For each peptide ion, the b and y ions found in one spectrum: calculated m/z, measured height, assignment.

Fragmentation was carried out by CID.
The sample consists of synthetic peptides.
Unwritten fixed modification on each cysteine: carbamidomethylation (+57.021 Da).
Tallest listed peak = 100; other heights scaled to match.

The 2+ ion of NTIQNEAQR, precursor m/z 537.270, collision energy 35
175.119  7 y1
216.098  22 b2
303.178  12 y2
329.182  23 b3
373.183  3 y6^2
374.215  23 y3
429.725  23 y7^2
457.241  9 b4
480.249  11 y8^2
503.257  13 y4
571.283  4 b5
617.300  50 y5
700.326  7 b6
745.359  100 y6
771.363  3 b7
858.443  45 y7
899.422  6 b8

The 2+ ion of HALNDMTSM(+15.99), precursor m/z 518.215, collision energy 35
166.053  53 y1
253.085  74 y2
322.187  5 b3
354.133  47 y3
436.230  21 b4
485.173  37 y4
551.257  11 b5
600.200  11 y5
682.298  68 b6
714.243  11 y6
783.345  100 b7
870.377  100 b8

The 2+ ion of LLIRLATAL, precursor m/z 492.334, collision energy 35
203.139  20 y2
227.175  21 b2
304.187  35 y3
305.226  5 b5^2
340.259  4 b3
375.224  4 y4
379.250  3 y7^2
391.268  8 b7^2
426.787  67 b8^2
435.792  4 y8^2
496.361  2 b4
609.445  11 b5
644.409  14 y6
680.482  100 b6
757.493  72 y7
781.529  50 b7
852.567  65 b8
870.577  5 y8

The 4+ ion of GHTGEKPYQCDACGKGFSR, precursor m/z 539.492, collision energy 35
175.119  1 y1
195.088  13 b2
233.624  2 y4^2
262.151  2 y2
296.135  3 b3
326.182  2 y6^2
406.198  3 y7^2
409.219  3 y3
429.185  3 y11^3
435.709  1 b8^2
441.716  43 y8^2
466.241  17 y4
482.199  8 b5
483.540  3 y12^3
499.230  5 y9^2
502.203  6 b13^3
515.891  18 y13^3
521.210  24 b14^3
558.589  11 y14^3
563.908  1 b15^3
579.245  10 y10^2
582.916  4 b16^3
594.336  2 y5
601.603  4 y15^3
610.294  2 b6
620.610  100 y16^3
631.938  3 b17^3
637.267  2 b11^2
643.274  7 y11^2
651.357  6 y6
654.293  95 y17^3
660.949  2 b18^3
672.786  3 b12^2
699.979  3 y18^3
707.347  3 b7
724.806  3 y12^2
752.801  5 b13^2
773.332  24 y13^2
781.312  1 b14^2
811.388  1 y7
837.380  3 y14^2
930.412  1 y16^2

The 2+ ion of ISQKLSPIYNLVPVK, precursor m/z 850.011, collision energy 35
329.182  5 b3
343.234  38 y3
416.750  2 y7^2
442.302  7 y4
457.277  21 b4
555.386  5 y5
565.334  7 y10^2
570.361  36 b5
572.822  5 b10^2
629.364  5 b11^2
657.393  33 b6
669.429  10 y6
685.924  19 y12^2
727.424  7 b13^2
749.953  17 y13^2
754.446  12 b7
776.958  17 b14^2
793.469  45 y14^2
832.493  67 y7
867.530  5 b8
945.577  7 y8
1030.593  10 b9
1042.630  62 y9
1129.662  100 y10
1144.636  5 b10
1242.746  48 y11
1257.720  10 b11
1356.789  74 b12
1370.841  7 y12
1552.910  7 b14

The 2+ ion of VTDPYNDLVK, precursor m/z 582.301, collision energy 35
201.123  15 b2
246.181  1 y2
316.150  15 b3
359.265  2 y3
376.203  2 y6^2
424.729  23 y7^2
474.292  3 y4
482.243  61 y8^2
532.767  10 y9^2
588.335  2 y5
690.309  1 b6
751.398  6 y6
805.336  3 b7
848.451  100 y7
918.420  2 b8
963.478  94 y8
1017.489  6 b9
1064.526  9 y9